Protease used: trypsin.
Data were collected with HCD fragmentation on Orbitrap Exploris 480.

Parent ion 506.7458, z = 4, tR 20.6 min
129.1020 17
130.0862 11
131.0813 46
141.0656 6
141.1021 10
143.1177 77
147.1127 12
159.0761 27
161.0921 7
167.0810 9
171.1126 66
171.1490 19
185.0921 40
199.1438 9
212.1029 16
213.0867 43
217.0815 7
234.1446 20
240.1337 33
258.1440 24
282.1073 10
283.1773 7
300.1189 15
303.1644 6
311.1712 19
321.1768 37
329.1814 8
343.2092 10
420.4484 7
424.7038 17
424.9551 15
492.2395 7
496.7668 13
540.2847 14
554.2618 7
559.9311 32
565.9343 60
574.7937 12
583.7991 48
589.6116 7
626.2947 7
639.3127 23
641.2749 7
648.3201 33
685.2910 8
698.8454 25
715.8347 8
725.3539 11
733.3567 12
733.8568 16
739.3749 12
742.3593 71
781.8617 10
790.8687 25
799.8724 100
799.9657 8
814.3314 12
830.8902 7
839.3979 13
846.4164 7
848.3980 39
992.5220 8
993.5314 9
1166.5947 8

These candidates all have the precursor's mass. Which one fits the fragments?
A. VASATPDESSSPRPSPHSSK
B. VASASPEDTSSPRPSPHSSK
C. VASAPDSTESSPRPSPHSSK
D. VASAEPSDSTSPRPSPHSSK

VASAPDSTESSPRPSPHSSK, candidate C.

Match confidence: almost certain
Marked peaks:
129.1020  y1-H2O
130.0862  y1-NH3
131.0813  int(AS-CO)
141.0656  int(AS-H2O)
143.1177  a2
147.1127  y1
159.0761  int(AS)
161.0921  y3++
167.0810  int(SP-H2O)
171.1126  b2
185.0921  int(SP)
213.0867  int(PD)
217.0815  int(ES)
234.1446  y2
240.1337  b3-H2O
258.1440  b3
282.1073  int(PDS-H2O)
300.1189  int(PDS)
303.1644  y3-H2O
311.1712  b4-H2O
321.1768  y3
329.1814  b4
496.7668  y9++
540.2847  y10++
565.9343  y16+++
574.7937  y11-H2O++
583.7991  y11++
589.6116  y17+++
639.3127  y12-H2O++
648.3201  y12++
698.8454  y13++
733.3567  y14-H2O++
733.8568  y14-H2O++ 13C
739.3749  y7
742.3593  y14++
790.8687  y15-H2O++
799.8724  y15++
839.3979  y16-H2O++
848.3980  y16++
992.5220  y9
993.5314  y9 13C
1166.5947  y11